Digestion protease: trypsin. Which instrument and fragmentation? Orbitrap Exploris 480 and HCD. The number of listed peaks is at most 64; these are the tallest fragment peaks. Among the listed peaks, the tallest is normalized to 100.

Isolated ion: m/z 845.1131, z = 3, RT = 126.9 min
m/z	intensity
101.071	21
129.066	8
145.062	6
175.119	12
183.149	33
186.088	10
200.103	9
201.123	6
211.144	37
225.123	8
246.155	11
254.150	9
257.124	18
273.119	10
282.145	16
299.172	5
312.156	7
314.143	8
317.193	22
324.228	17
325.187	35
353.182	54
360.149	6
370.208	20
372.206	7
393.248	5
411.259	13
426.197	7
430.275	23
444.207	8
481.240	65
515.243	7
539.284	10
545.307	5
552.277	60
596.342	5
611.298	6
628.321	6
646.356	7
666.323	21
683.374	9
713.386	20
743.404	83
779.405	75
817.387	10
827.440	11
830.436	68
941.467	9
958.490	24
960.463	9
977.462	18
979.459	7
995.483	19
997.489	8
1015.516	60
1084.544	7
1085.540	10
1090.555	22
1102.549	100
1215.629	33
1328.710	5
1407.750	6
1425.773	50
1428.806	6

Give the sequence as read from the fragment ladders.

With a charge of 3+, the precursor at m/z 845.1131 amounts to 2532.317 Da as a neutral molecule.

y series read C-terminus first; origin at water plus a proton (19.018):
y1 175.119: +156.101 = R
y2 246.155: +71.036 = A
y3 317.193: +71.038 = A
y4 430.275: +113.082 = L/I
y5 545.307: +115.032 = D
y6 646.356: +101.049 = T
y7 743.404: +97.048 = P
y8 830.436: +87.032 = S
y9 958.490: +128.054 = Q
y10 1015.516: +57.026 = G
y11 1102.549: +87.033 = S
y12 1215.629: +113.080 = L/I
y13 1328.710: +113.081 = L/I
y14 1425.773: +97.063 = P
The last y ion falls 1107.55 short of MH+, which corresponds to unidentified residues

Series: b; read from: N-terminus; start: a proton (1.007):
b? 225.123: +224.116 = unidentified residues
b? 282.145: +57.022 = G
b? 353.182: +71.037 = A
b? 481.240: +128.058 = Q
b? 552.277: +71.037 = A
b? 666.323: +114.046 = N
b? 779.405: +113.082 = L/I
b? 995.483: +216.078 = possibly D + T, or E + S (order not shown)

Joining the ladders at b 995.483 and y 1425.773: 113.08 = L/I

That gives <224.116>GAQANL<216.078>LPLLSGQSPTDLAAR; these steps do not settle the rest. L = Leu or Ile.

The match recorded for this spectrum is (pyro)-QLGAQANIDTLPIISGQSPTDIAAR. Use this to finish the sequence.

Gap 224.116 -> (pyro)-QL (224.116)
Gap 216.078 -> DT (216.075)
Total: 2532.318 Da calculated, 2532.317 Da from the precursor.

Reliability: near certain
Labelled peaks:
101.07: Q immonium
129.07: int GA
145.06: int SG
175.12: y1
183.15: int LP-CO
186.09: int AN
200.10: int AQ
201.12: int IS
211.14: int LP
225.12: b2
246.16: y2
254.15: a3
257.12: int GAQ
273.12: int SGQ
282.15: b3
299.17: int ANI
314.14: int QAN
317.19: y3
324.23: int LPI
325.19: a4
353.18: b4
360.15: int SGQS
370.21: int LGAQ
372.21: y7 2+
411.26: int PIIS
430.28: y4
444.21: int NIDT
481.24: b5
545.31: y5
552.28: b6
596.34: int PIISGQ
646.36: y6
666.32: b7
713.39: y14 2+
743.40: y7
779.41: b8
830.44: y8
941.47: y9-NH3
958.49: y9
977.46: b10-H2O
995.48: b10
1015.52: y10
1084.54: y11-H2O
1090.56: b11-H2O
1102.55: y11
1215.63: y12
1328.71: y13
1407.75: y14-H2O
1425.77: y14